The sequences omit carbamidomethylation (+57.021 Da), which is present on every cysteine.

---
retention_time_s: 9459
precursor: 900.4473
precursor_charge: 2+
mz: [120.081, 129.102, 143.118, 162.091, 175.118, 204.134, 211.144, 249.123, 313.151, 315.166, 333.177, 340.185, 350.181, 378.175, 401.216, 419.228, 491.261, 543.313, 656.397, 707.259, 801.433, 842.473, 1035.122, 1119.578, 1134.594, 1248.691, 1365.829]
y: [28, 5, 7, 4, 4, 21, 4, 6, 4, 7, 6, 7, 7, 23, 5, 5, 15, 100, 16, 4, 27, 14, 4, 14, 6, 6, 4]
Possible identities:
* GIFTMMNYWLPLEGK, probability 0.99
Modifications: none
Elemental formula: C85H126N18O21S2
Intensity explained: 69%
Bonds covered: 7 of 14
Protein match: Phosphoenolpyruvate carboxykinase (ATP) (pckA, B9L7B9)
Precursor neutral mass: 1798.880 Da
Matched peaks: 204.134 y2; 333.177 y3; 543.313 y5; 656.397 y6; 842.473 y7; 1119.578 y9; 419.228 b4; 129.102 y1-H2O; 315.166 y3-H2O; 401.216 b4-H2O; 143.118 a2; 211.144 int LP; 249.123 int FT; 340.185 int PLE; 120.081 Imm-F

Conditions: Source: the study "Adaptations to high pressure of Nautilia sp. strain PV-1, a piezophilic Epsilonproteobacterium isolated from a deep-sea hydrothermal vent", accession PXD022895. Taxon: Nautilia sp. PV-1. The study examines how hydrostatic pressure affects protein expression in a piezophilic, thermophilic, chemolithoautotrophic deep-sea vent bacterium. Cells were grown in a high-pressure continuous culture at high pressure (20 MPa) and low pressure, and in low-pressure batch culture, and compared by label-free spectral-counting proteomics with two biological and two technical replicates. The sample: strain: PV-1; material: cells; genome: NZ_CP026530. Protein cleavage by trypsin. Tandem mass spectra were obtained on Q Exactive HF.